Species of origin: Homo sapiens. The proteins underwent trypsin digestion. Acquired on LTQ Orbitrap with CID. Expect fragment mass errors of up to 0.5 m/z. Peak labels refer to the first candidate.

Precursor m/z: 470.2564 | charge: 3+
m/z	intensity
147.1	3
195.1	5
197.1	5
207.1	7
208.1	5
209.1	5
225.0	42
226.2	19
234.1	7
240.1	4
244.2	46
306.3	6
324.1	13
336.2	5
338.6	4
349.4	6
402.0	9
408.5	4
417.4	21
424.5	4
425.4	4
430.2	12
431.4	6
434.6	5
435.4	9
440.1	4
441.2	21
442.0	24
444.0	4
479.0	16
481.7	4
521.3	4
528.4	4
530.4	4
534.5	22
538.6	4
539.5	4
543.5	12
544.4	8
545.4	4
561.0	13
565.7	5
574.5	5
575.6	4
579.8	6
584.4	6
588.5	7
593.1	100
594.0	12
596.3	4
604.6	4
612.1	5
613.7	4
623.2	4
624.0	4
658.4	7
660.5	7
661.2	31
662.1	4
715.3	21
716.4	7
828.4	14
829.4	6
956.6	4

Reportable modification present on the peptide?
No, none to report.

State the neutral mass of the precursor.
Mass (neutral) 1407.747 Da, computed as (m/z − 1.00728) × 3.

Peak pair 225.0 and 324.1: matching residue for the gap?
Measured gap 99.1 versus residue mass 99.1: a match to valine (V).

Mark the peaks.
147.1 is y1 +K, 234.1 is y2 +S, 430.2 is y4 +PV, 658.4 is y6 +NN, 715.3 is y7 +G, 828.4 is y8 +L, 956.6 is y9 +K, 479.0 is y9^2, 543.5 is y10^2 +E, 593.1 is y11^2 +V, 661.2 is y12^2 +H, 441.2 is y12^3, 225.0 is b2 +SH, 324.1 is b3 +V, 588.5 is b11^2, 534.5 is y10-18^2, 197.1 is a2, 716.4 is y7 iso1, 829.4 is y8 iso1

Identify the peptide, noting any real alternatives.
1) SHVEKLGNNPVSK | confident, 99%

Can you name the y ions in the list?
y1, y2, y4, y6, y7, y8, y9, y10, y11 and y12.